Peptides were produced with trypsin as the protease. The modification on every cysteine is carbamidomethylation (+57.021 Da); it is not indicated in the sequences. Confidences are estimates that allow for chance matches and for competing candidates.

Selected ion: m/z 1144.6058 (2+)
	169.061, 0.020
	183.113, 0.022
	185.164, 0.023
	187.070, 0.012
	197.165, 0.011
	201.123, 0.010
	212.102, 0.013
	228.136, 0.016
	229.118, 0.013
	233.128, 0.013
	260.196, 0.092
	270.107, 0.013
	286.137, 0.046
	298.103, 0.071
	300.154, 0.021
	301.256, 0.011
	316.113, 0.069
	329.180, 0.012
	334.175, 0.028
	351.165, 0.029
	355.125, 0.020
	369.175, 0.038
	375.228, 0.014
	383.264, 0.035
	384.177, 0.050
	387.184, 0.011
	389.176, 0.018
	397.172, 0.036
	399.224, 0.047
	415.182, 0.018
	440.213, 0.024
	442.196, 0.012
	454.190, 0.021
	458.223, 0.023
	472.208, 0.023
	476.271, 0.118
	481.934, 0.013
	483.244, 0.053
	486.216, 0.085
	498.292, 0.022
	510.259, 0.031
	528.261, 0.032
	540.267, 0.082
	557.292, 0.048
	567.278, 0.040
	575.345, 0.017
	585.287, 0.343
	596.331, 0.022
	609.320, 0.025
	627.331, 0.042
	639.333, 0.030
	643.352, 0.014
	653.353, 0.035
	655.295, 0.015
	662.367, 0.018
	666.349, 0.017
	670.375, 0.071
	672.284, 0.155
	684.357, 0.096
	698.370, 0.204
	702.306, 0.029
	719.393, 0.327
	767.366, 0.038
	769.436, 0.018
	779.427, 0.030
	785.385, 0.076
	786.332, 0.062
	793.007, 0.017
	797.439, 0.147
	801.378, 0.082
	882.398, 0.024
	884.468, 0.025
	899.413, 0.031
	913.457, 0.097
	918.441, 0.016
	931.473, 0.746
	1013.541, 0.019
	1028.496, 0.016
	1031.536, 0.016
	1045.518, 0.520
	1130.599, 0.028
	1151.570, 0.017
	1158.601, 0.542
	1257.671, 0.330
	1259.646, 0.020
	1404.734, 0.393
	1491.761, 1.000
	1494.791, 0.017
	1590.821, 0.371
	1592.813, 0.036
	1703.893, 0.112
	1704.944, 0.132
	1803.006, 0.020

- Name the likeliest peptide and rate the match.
  * GIEGEVLVSFVINPDGSVTDIK (99%)

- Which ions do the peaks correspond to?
    260.196 y(2) +IK
  375.228 y(3) +D
  476.271 y(4) +T
  575.345 y(5) +V
  662.367 y(6) +S
  719.393 y(7) +G
  931.473 y(9) +PD
  1045.518 y(10) +N
  1158.601 y(11) +I
  1257.671 y(12) +V
  1404.734 y(13) +F
  1491.761 y(14) +S
  1590.821 y(15) +V
  1703.893 y(16) +L
  1803.006 y(17) +V
  300.154 b(3) +GIE
  486.216 b(5) +GE
  585.287 b(6) +V
  698.370 b(7) +L
  797.439 b(8) +V
  884.468 b(9) +S
  1031.536 b(10) +F
  1130.599 b(11) +V
  913.457 y(9)-H2O
  1028.496 y(10)-NH3
  567.278 b(6)-H2O
  779.427 b(8)-H2O
  1013.541 b(10)-H2O
  458.223 a(5)
  557.292 a(6)
  670.375 a(7)
  169.061 internal-EG-H2O
  183.113 internal-VT-H2O
  187.070 internal-EG
  201.123 internal-VT
  212.102 internal-NP
  228.136 internal-IN
  229.118 internal-EV
  270.107 internal-PDG
  286.137 internal-GEV
  298.103 internal-EGE-H2O
  316.113 internal-EGE
  334.175 internal-VSF
  399.224 internal-GEVL
  415.182 internal-EGEV
  440.213 internal-INPD

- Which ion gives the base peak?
  The ion observed at m/z 1491.761 is y(14). It represents the last 14 residues (SFVINPDGSVTDIK), charge 1+.

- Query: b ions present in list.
  b3, b5, b6, b7, b8, b9, b10 and b11.

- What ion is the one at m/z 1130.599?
  At m/z 1130.599: b(11), corresponding to the first 11 residues (GIEGEVLVSFV), charge 1+.

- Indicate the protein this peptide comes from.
  Energy transducer TonB (BIZ48_04430, A0A1Q9J920, Helicobacter pylori), residues 220 to 241; it is shared, with other genes numbering 11.